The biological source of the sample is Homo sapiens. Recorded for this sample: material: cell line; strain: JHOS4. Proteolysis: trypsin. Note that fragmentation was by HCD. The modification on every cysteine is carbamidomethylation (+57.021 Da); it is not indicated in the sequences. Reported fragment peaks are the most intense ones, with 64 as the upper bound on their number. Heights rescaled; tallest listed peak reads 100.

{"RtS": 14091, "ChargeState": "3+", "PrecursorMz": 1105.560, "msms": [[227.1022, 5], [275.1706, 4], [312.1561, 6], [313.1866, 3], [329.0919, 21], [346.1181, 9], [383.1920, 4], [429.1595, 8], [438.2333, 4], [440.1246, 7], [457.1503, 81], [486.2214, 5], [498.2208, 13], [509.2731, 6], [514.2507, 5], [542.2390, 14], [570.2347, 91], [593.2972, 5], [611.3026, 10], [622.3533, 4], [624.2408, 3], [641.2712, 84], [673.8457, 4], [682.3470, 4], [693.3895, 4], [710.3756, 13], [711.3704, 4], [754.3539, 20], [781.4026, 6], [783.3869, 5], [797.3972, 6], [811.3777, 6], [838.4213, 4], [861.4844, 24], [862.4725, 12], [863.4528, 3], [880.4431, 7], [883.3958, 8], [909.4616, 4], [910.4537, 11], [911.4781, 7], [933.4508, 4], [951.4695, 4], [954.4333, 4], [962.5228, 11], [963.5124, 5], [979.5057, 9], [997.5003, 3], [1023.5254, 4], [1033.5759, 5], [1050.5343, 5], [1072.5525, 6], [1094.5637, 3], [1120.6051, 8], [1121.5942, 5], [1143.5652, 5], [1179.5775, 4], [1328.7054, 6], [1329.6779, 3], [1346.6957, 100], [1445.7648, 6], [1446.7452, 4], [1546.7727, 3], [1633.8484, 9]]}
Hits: {"CGQQLAIEAPVDADLVSTVPESATPAALAYAGK isolated at M+1": "85%"}
Modified residues: only the fixed ones; Molecular formula: C144H233N37O50S; Calculated monoisotopic mass: 3312.6548 Da; Bonds covered: 14 of 32; Order taken from the database: C1-Q3, Q4-A6, I7-V16, S17-T18, P20-E21, P25-A26, A31-K33
Peak annotations:
227.1022,internal PE
275.1706,y3
312.1561,internal PVD
313.1866,internal QLA
329.0919,b3-17
346.1181,b3
383.1920,internal APVD
438.2333,y4
457.1503,b4-17
486.2214,internal PESAT
498.2208,internal PVDAD
509.2731,y5
570.2347,b5-17
611.3026,internal PVDADL
622.3533,y6
641.2712,b6-17
673.8457,y14(2+)
693.3895,y7
754.3539,b7-17
861.4844,y9
883.3958,b8-17
954.4333,b9-17
962.5228,y10
1033.5759,y11
1120.6051,y12
1328.7054,y27(2+)
1329.6779,y14-17
1346.6957,y14
1445.7648,y15
1633.8484,y17